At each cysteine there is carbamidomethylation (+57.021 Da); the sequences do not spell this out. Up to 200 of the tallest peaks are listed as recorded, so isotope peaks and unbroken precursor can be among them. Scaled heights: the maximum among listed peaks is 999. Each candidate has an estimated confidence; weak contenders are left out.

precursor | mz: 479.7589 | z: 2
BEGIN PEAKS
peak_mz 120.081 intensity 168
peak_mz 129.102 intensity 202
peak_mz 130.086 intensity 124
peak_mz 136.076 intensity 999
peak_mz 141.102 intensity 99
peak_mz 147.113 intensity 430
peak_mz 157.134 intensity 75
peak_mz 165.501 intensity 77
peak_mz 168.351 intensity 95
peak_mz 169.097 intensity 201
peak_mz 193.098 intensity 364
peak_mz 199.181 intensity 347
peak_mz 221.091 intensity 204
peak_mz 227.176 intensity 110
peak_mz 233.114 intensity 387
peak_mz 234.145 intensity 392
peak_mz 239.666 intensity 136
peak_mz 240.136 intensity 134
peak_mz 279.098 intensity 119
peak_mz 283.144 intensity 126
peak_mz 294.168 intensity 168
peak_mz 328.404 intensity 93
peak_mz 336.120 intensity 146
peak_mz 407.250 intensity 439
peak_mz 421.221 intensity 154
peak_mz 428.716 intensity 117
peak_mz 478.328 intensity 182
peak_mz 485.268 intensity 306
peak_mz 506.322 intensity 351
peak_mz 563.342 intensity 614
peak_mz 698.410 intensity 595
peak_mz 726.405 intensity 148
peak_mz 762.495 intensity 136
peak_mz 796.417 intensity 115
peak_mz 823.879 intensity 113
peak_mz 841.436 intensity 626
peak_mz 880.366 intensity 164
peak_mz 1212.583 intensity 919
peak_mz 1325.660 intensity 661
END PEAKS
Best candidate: RHIVGYDV (99%)
Formula: C43H67N13O12
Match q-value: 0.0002
Observed mass: 957.503 Da
Order taken from the database: R1-H2
Assignments: 136.076 (immonium Y) | 841.436 (b7) | 563.342 (b5) | 698.410 (a6) | 407.250 (b3) | 233.114 (y2) | 506.322 (b4) | 478.328 (a4) | 294.168 (b2) | 421.221 (b7²⁺) | 726.405 (b6) | 336.120 (int(GYD))

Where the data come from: The study's record names Spodoptera frugiperda and Trichoplusia ni. Experimental condition: strain: High Five; material: cells; extract: tryptic peptides, high pH reversed-phase prefractionated; method: MaxQuant Andromeda peak list, HCD FTMS. Proteins were cut into peptides with trypsin. Where isotope peaks gave a fragment's charge, it was converted to its singly charged m/z.